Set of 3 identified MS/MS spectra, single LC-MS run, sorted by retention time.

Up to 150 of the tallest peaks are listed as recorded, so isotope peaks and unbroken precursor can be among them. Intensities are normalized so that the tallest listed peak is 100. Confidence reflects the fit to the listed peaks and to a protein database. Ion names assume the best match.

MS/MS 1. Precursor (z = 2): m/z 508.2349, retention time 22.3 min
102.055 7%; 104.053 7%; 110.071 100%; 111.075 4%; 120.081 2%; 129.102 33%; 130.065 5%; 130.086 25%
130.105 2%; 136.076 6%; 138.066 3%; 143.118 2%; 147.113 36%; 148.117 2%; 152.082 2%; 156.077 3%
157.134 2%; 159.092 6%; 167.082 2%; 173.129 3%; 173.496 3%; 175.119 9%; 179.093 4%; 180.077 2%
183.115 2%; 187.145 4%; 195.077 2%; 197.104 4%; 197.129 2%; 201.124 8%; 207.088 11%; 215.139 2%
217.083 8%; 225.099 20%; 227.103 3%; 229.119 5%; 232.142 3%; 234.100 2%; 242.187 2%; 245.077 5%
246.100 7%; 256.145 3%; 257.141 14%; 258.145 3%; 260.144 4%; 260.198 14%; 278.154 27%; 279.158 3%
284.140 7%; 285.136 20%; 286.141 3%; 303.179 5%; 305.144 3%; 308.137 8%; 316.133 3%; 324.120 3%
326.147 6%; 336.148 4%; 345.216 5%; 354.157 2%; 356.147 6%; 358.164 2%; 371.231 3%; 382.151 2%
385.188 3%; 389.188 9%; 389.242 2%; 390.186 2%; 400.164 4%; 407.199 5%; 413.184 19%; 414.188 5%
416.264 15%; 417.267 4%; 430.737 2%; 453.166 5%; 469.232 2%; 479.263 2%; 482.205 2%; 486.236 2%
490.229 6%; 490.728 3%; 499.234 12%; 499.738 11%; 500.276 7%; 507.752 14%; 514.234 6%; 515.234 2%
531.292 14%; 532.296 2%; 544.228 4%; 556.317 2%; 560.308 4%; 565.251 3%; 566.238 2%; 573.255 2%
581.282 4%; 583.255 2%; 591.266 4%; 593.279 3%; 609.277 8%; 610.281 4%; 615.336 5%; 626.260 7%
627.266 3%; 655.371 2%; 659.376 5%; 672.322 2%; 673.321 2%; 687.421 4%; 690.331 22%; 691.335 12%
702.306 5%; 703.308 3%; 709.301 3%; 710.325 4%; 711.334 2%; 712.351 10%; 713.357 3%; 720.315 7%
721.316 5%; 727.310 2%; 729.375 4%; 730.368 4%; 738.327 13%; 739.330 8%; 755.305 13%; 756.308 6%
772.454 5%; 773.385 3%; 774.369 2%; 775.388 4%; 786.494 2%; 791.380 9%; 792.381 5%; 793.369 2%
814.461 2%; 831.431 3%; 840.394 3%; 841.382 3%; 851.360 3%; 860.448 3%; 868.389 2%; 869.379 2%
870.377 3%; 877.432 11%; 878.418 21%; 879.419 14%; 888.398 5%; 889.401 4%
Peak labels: 102.055 imm(E) | 104.053 imm(M) | 110.071 imm(H) | 111.075 imm(H) 13C | 129.102 y1-H2O | 130.086 y1-NH3 | 130.105 y1-H2O 13C | 147.113 y1 | 148.117 y1 13C | 159.092 imm(W) | 197.104 a2 | 207.088 b2-H2O | 225.099 b2 | 256.145 internal PW-CO | 260.144 y2-H2O | 278.154 y2 | 279.158 y2 13C | 284.140 internal PW | 286.141 internal STP | 305.144 b5²⁺ | 308.137 b3-H2O | 316.133 internal WE | 326.147 b3 | 385.188 internal TPW | 389.188 y3-H2O | 407.199 y3 | 413.184 internal PWE | 414.188 internal PWE 13C | 499.234 parent-H2O²⁺ | 499.738 parent-H2O²⁺ 13C | 514.234 internal TPWE | 515.234 internal TPWE 13C | 544.228 internal PWEM | 581.282 a5 | 591.266 b5-H2O | 593.279 y4 | 609.277 b5 | 610.281 b5 13C | 672.322 y5-H2O | 690.331 y5 | 691.335 y5 13C | 710.325 a6 | 711.334 a6 13C | 720.315 b6-H2O | 721.316 b6-H2O 13C | 738.327 b6 | 739.330 b6 13C | 791.380 y6 | 792.381 y6 13C | 851.360 b7-H2O | 878.418 y7 | 879.419 y7 13C
Candidate: HSTPWEMK (confident, 99%)
Modified residues: none; Elemental formula: C45H66N12O13S; Theoretical neutral mass: 1014.4593 Da

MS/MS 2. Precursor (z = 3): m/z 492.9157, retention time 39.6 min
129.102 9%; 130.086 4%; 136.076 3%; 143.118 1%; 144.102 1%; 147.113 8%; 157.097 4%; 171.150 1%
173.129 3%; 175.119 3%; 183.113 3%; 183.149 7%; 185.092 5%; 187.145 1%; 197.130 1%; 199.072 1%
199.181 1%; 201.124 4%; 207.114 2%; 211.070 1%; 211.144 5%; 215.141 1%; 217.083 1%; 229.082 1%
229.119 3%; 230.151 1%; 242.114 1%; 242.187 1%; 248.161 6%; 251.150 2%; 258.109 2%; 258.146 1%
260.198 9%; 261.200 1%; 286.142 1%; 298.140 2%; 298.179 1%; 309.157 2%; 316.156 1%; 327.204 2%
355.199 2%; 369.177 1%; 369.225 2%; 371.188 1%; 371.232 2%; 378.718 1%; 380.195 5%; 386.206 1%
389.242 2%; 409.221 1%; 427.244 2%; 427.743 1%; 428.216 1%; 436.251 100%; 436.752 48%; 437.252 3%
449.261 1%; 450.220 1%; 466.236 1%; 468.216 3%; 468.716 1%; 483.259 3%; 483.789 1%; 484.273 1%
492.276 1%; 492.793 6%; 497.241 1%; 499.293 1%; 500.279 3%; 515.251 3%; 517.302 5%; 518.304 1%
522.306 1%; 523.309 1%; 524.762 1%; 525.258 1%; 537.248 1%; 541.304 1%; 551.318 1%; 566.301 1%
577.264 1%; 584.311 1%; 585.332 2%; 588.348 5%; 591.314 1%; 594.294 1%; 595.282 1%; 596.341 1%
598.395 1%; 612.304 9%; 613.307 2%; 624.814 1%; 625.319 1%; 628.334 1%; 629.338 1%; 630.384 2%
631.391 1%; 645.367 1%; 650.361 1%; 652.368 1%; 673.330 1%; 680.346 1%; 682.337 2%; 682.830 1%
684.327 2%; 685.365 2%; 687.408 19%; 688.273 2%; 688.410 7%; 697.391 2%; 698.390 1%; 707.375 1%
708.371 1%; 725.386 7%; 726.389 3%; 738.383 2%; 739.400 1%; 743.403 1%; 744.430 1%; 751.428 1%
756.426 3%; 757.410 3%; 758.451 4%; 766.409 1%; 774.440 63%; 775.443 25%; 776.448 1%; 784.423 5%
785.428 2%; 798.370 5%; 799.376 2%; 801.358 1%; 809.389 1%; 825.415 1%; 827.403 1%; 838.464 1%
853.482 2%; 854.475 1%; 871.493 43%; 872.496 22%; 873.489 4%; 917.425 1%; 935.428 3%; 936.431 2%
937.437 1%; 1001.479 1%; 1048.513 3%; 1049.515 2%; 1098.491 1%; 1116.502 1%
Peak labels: 129.102 y1-H2O | 130.086 y1-NH3 | 147.113 y1 | 201.124 a2 | 229.119 b2 | 230.151 y2-H2O | 248.161 y2 | 450.220 y4 | 468.216 y8²⁺ | 468.716 y8²⁺ 13C | 524.762 y9²⁺ | 537.248 y5 | 624.814 y11²⁺ | 625.319 y11²⁺ 13C | 673.330 y12-H2O²⁺ | 682.337 y12²⁺ | 684.327 y6 | 798.370 y7 | 799.376 y7 13C | 917.425 y8-H2O | 935.428 y8 | 936.431 y8 13C | 937.437 y8 13C2 | 1048.513 y9 | 1049.515 y9 13C
Candidate: LDTVLHNFSSDTK (probable, 90%)
Modified residues: none; Elemental formula: C64H101N17O23; Theoretical neutral mass: 1475.7256 Da
Looks chimeric with: IPSGLQELK (2+, m/z 492.79): 211.144 b2 | 260.198 y2 | 298.179 b3 | 355.199 b4 | 389.242 y3 | 517.302 y4 | 596.341 b6 | 630.384 y5 | 687.408 y6 | 725.386 b7 | 774.440 y7 | 871.493 y8

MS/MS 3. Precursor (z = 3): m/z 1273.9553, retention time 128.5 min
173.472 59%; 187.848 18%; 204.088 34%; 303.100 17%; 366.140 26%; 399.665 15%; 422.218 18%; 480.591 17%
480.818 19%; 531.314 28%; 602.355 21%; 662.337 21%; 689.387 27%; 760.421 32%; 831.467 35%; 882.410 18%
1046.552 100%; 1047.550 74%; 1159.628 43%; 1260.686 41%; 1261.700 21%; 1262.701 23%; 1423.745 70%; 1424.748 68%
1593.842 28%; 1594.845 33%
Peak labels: 422.218 b4 | 531.314 y5 | 602.355 y6 | 689.387 y7 | 760.421 y8 | 831.467 y9 | 1046.552 y11 | 1047.550 y11 13C | 1159.628 y12 | 1260.686 y13 | 1261.700 y13 13C | 1262.701 y13 13C2 | 1423.745 y14 | 1424.748 y14 13C | 1593.842 y16 | 1594.845 y16 13C
Candidate: GVHQPFDVSAFNASYSDSGLFGIYTISQAASAGDVIK (probable, 90%)
Modified residues: none; Elemental formula: C172H255N43O56; Theoretical neutral mass: 3818.8428 Da

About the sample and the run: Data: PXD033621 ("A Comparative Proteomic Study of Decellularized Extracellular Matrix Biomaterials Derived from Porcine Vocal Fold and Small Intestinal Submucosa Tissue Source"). In terms of species, the sample is from Sus scrofa. Conditions of this sample: material: vocal fold; treatment: decellularized. The peptides result from digestion with trypsin. Acquisition instrument: Orbitrap Fusion.